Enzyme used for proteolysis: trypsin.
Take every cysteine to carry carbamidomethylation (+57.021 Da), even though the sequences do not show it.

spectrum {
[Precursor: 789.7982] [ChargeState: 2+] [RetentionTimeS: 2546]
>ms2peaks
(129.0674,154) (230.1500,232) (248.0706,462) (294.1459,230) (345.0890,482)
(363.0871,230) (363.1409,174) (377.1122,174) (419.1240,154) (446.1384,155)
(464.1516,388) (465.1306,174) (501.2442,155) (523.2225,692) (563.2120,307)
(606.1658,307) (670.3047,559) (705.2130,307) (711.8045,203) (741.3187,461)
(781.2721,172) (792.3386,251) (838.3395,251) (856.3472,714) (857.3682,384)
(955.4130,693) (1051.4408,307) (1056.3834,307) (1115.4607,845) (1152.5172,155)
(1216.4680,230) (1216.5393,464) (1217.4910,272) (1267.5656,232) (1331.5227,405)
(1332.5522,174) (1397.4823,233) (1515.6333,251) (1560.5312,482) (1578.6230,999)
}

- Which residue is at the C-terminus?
  It is lysine (K).

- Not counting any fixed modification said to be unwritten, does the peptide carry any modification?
  Yes, oxidation on M12.

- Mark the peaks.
  294.15: y2 | 523.22: y4 | 741.32: y6 | 856.35: y7 | 955.41: y8 | 1115.46: y9 | 1331.52: y11 | 248.07: b2 | 464.15: b4 | 1056.38: b9 | 230.15: y2-64 | 838.34: y7-18 | 345.09: b3-18 | 446.14: b4-18 | 606.17: b5-18 | 781.27: parent-17^2 | 377.11: int(DTC)

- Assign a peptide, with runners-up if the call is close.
  * CSDTCVDAFNDM(ox)K, 0.99